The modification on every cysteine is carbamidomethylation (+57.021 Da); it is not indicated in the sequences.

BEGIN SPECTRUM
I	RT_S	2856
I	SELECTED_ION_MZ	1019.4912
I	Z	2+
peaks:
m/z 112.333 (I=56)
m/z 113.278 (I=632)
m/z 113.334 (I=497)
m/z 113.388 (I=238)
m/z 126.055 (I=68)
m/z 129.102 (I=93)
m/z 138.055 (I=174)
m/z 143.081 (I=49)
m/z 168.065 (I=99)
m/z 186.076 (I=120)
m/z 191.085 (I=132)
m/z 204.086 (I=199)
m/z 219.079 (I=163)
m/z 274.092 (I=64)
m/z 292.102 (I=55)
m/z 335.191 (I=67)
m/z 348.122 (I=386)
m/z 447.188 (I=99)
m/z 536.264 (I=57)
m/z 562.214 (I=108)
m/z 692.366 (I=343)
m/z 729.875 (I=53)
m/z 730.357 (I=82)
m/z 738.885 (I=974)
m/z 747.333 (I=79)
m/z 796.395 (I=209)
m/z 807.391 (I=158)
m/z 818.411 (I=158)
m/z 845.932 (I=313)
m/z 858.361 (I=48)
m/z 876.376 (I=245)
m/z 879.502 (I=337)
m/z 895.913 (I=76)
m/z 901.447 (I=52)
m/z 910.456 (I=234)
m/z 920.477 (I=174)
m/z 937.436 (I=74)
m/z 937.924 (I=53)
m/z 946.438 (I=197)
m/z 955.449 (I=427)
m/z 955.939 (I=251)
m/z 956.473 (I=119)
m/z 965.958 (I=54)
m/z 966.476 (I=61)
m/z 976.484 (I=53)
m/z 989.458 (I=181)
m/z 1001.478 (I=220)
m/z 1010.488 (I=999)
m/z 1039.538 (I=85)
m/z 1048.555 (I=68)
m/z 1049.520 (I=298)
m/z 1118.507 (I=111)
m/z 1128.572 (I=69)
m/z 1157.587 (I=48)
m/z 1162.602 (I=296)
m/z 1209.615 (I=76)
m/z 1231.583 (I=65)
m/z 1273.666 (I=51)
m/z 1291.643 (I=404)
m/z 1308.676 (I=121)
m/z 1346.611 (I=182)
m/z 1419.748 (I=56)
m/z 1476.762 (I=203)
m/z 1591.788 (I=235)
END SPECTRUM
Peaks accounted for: 335.191 = y3 +STK | 536.264 = y5 +SN | 692.366 = y6 +R | 807.391 = y7 +D | 920.477 = y8 +I | 1049.520 = y9 +E | 1162.602 = y10 +I | 1291.643 = y11 +E | 1419.748 = y12 +K | 1476.762 = y13 +G | 738.885 = y13++ | 1591.788 = y14 +D | 796.395 = y14++ | 845.932 = y15++ +V | 910.456 = y16++ +E | 219.079 = b2 +SM | 348.122 = b3 +E | 447.188 = b4 +V | 562.214 = b5 +D | 747.333 = b7 +GK | 876.376 = b8 +E | 989.458 = b9 +I | 1118.507 = b10 +E | 1231.583 = b11 +I | 1346.611 = b12 +D | 895.913 = b16++ | 946.438 = b17++ +T | 129.102 = y1-H2O | 729.875 = y13-H2O++ | 901.447 = y16-H2O++ | 858.361 = b8-H2O | 937.436 = b17-H2O++ | 937.924 = b17-NH3++ | 191.085 = a2 | 1010.488 = precursor-H2O++
Candidates: {"SMEVDGKEIEIDRSNSTK": "almost certain, 99%"}
Modifications: none | Elemental formula: C82H140N24O34S | Calculated monoisotopic mass: 2036.9684 Da | Precursor mass error: -0.3 ppm | Matched intensity: 62% | Precursor neutral mass: 2036.968 Da | Order taken from the database: S1-M2, S14-N15

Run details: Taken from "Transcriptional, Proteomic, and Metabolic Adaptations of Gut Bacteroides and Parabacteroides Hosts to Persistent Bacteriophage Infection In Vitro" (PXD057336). Protease for the digest: trypsin. Fragmentation: HCD; instrument: Orbitrap Exploris 480.